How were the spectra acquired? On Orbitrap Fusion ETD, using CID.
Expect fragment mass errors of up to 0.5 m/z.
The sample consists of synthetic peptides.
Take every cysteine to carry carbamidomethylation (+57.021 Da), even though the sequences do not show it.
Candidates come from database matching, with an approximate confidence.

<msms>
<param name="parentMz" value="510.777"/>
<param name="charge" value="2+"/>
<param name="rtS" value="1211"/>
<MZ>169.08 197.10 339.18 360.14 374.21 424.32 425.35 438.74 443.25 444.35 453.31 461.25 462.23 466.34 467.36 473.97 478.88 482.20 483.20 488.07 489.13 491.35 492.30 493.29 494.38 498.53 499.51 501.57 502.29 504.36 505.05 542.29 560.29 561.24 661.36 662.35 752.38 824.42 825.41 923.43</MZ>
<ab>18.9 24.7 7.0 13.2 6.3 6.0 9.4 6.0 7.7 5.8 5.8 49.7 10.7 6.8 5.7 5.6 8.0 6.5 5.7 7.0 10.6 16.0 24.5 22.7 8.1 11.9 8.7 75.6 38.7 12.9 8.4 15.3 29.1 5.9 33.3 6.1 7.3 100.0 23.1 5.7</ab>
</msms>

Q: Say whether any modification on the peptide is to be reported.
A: No.

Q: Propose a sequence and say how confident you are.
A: PVYTVSQAR [99%]

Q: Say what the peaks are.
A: 824.42 -> y7, 501.57 -> parent-H2O^2, 461.25 -> y4, 661.36 -> y6, 560.29 -> y5 or b5, 197.10 -> b2, 825.41 -> y7 iso1, 169.08 -> a2, 542.29 -> b5-H2O or y5-H2O, 360.14 -> b3, 462.23 -> y4 iso1, 374.21 -> y3, 662.35 -> y6 iso1, 453.31 -> y8-H2O^2, 923.43 -> y8